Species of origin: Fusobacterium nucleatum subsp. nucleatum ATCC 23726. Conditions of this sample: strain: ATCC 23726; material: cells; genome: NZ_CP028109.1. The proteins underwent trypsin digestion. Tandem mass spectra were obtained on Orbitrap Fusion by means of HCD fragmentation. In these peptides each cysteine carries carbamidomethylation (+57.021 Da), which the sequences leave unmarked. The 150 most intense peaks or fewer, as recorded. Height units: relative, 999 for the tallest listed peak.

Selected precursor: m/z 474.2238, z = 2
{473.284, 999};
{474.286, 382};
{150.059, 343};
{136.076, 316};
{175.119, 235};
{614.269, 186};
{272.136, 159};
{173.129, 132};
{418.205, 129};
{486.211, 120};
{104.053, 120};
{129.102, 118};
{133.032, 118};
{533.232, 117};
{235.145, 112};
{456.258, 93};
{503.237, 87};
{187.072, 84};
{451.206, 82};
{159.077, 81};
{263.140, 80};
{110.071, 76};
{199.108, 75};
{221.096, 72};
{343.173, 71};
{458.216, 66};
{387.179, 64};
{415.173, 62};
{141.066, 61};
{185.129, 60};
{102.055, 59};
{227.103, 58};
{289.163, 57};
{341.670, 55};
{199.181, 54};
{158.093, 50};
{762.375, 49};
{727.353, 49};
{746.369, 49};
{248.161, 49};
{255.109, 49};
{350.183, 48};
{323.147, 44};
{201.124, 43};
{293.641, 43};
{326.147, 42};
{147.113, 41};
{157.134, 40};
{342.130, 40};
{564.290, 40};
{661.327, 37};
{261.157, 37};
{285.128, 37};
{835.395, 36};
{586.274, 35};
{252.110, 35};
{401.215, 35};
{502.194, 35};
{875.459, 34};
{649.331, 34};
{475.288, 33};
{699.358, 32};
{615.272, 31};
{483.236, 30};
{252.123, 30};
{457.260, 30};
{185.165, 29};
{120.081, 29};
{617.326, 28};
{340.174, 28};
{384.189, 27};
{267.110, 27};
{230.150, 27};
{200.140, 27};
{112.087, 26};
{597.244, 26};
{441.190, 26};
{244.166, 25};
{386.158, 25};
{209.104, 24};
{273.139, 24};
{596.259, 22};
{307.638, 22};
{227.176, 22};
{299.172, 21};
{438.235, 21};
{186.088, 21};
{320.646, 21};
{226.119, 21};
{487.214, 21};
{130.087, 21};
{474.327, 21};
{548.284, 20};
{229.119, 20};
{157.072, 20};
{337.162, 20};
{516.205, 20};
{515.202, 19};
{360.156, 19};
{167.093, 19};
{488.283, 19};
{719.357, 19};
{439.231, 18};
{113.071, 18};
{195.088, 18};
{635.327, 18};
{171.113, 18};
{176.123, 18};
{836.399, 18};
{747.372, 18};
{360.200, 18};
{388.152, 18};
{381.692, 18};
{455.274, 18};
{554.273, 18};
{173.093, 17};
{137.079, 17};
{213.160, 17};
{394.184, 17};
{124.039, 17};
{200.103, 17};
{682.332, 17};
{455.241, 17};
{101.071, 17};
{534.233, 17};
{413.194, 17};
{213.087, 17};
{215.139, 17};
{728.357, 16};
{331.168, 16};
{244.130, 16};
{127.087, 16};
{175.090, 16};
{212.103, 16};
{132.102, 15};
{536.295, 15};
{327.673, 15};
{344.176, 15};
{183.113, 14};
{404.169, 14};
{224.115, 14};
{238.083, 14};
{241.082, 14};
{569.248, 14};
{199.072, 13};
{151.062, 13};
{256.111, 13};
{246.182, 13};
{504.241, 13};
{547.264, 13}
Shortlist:
#1 YGGHAQLAM: 0.99
Mods: none
Molecular formula: C41H62N12O12S
Calculated mass: 946.4331 Da
Precursor error: -0.0 ppm
Intensity explained: 23%
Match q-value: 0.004
Taxon: Fusobacterium nucleatum
Order not shown by the fragments: Y1-H4
Assigned peaks: 101.071 immonium Q, 104.053 immonium M, 110.071 immonium H, 136.076 immonium Y, 137.079 immonium Y iso1, 150.059 y1, 151.062 y1 iso1, 252.110 int(GGH), 307.638 b6++, 323.147 int(GGHA), 337.162 int(HAQ), 387.179 a4, 394.184 int(GHAQ), 415.173 b4, 458.216 a5, 486.211 b5, 487.214 b5 iso1, 586.274 a6, 596.259 b6-H2O, 597.244 b6-NH3, 614.269 b6, 615.272 b6 iso1, 699.358 a7, 727.353 b7, 728.357 b7 iso1